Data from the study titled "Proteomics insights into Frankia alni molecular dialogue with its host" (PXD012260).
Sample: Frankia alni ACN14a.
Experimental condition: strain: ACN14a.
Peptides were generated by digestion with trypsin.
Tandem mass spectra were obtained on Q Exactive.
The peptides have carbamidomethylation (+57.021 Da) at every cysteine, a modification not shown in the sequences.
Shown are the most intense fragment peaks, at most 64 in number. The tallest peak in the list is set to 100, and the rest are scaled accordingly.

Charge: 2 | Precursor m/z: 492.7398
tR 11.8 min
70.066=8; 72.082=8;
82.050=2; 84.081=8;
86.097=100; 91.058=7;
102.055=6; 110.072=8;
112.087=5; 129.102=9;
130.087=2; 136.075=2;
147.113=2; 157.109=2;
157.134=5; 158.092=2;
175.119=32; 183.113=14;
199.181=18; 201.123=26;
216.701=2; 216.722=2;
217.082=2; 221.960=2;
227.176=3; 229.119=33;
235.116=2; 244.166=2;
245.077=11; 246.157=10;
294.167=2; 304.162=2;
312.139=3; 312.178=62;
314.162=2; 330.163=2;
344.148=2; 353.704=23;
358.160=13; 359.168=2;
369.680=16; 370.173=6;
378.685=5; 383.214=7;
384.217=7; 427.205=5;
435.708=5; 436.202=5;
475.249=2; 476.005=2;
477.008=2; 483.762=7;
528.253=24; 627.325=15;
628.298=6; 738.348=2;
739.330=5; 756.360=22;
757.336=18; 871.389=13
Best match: LDEVTDHR
Certainty: very strong
PTMs: none; Formula: C40H65N13O16; Monoisotopic mass: 983.4672 Da; Precursor error: -2.2 ppm; Share of listed intensity explained: 70%; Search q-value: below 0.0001; Order not fixed by the main ion series: none
Labelled peaks: 72.082 = imm. V, 86.097 = imm. L/I, 102.055 = imm. E, 110.072 = imm. H, 112.087 = imm. R-NH3, 157.109 = y1-H2O, 158.092 = y1-NH3, 175.119 = y1, 201.123 = a2, 217.082 = TD internal, 229.119 = b2, 245.077 = DE internal, 294.167 = y2-H2O, 312.178 = y2, 314.162 = y5^2+, 330.163 = a3, 344.148 = DEV internal, 358.160 = b3, 369.680 = y6-H2O^2+, 370.173 = y6-NH3^2+, 378.685 = y6^2+, 427.205 = y3, 436.202 = y7^2+, 528.253 = y4, 627.325 = y5, 738.348 = y6-H2O, 739.330 = y6-NH3, 756.360 = y6, 871.389 = y7